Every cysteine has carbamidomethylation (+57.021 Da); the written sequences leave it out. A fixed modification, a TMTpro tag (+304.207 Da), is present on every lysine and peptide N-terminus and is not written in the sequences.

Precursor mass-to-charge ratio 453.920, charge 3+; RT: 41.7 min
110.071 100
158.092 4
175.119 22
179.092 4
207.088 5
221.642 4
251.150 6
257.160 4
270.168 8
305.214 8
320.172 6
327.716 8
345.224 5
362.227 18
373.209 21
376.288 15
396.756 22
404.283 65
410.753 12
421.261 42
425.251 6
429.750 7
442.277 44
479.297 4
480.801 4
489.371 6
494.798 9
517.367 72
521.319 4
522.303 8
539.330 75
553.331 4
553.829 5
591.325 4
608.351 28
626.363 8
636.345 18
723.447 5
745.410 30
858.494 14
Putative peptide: VLHS[Phospho]PPAVR, firm
Formula: C52[13C]7H100N15[15N]2O17P | Stretches of unproven order: A7-V8
Identified fragments:
| m/z | ion |
|---|---|
| 110.071 | H immonium |
| 158.092 | y1-NH3 |
| 175.119 | y1 |
| 221.642 | y4 2+ |
| 251.150 | int LH |
| 257.160 | y2-NH3 |
| 270.168 | y5 2+ |
| 305.214 | intact tag |
| 327.716 | b3 2+ |
| 345.224 | y3 |
| 362.227 | b4-H3PO4 2+ |
| 373.209 | y7-H3PO4 2+ |
| 376.288 | a1 |
| 404.283 | b1 |
| 410.753 | b5-H3PO4 2+ |
| 421.261 | p-H3PO4 3+ |
| 425.251 | y4-NH3 |
| 429.750 | y8-H3PO4 2+ |
| 442.277 | y4 |
| 489.371 | a2 |
| 494.798 | b7-H3PO4 2+ |
| 517.367 | b2 |
| 522.303 | y5-NH3 |
| 539.330 | y5 |
| 608.351 | y6-H3PO4 |
| 723.447 | b4-H3PO4 |
| 745.410 | y7-H3PO4 |
| 858.494 | y8-H3PO4 |

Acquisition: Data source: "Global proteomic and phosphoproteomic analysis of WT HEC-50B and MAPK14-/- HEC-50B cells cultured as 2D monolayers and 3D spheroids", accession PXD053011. The sample was prepared from Homo sapiens. Sample details: strain: HEC-50B; material: cells; time: 12 days culture; extract: phosphopeptides (Fe-NTA enrichment); mixed conditions: wild type and MAPK14 knockout, 2D monolayer and 3D spheroid; fraction: 2. Digestion enzyme: trypsin. Fragmentation was carried out by HCD, with Orbitrap Exploris 480 as the instrument.